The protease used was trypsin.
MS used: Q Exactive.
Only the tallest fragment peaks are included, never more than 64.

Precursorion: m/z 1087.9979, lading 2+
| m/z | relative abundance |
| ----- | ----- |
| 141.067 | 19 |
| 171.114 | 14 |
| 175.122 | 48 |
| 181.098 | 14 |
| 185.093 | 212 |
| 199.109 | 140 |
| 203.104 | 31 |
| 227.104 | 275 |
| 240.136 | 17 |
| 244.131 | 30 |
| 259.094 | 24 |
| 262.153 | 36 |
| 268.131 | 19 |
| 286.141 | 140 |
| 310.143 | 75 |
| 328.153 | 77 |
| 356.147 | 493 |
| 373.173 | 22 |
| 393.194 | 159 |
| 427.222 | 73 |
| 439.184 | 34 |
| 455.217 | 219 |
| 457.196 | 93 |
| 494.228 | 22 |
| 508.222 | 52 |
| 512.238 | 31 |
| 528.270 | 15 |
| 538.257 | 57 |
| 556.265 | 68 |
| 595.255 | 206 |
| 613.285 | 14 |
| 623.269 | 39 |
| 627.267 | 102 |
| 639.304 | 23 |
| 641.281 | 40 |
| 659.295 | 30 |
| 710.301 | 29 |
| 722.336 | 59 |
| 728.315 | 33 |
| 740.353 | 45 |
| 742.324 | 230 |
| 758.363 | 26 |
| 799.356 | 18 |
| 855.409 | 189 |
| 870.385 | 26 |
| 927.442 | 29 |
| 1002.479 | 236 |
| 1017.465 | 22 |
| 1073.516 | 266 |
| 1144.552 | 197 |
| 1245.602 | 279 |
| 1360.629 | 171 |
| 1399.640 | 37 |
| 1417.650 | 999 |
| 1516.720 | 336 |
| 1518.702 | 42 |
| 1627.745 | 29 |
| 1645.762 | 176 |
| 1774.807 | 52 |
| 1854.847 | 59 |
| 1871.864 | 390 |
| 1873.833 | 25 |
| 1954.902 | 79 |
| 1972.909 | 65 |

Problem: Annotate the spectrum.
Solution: y_1 at 175.122; y_2 at 262.153; y_3 at 393.194; y_4 at 508.222; y_5 at 595.255; y_6 at 742.324; y_7 at 855.409; y_8 at 1002.479; y_9 at 1073.516; y_10 at 1144.552; y_11 at 1245.602; y_12 at 1360.629; y_13 at 1417.650; y_14 at 1516.720; y_15 at 1645.762; y_16 at 1774.807; y_17 at 1871.864; y_18 at 1972.909; b_2 at 203.104; b_6 at 659.295; b_7 at 758.363; y_13-H2O at 1399.640; y_15-H2O at 1627.745; y_17-NH3 at 1854.847; y_18-H2O at 1954.902; b_2-H2O at 185.093; b_3-H2O at 286.141; b_5-H2O at 512.238; b_6-H2O at 641.281; b_7-H2O at 740.353; int TP-CO at 171.114; int TP-H2O at 181.098; int TP at 199.109; int PE at 227.104; int TAA at 244.131; int EE at 259.094; int TPE-H2O at 310.143; int TPE at 328.153; int PEE at 356.147; int VGDT at 373.173; int PEEV at 455.217; int TPEE at 457.196; int PEEVGD at 627.267

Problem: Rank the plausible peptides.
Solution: TTTPEEVGDTAAFLFSDMSR
Confidence: confident, 99%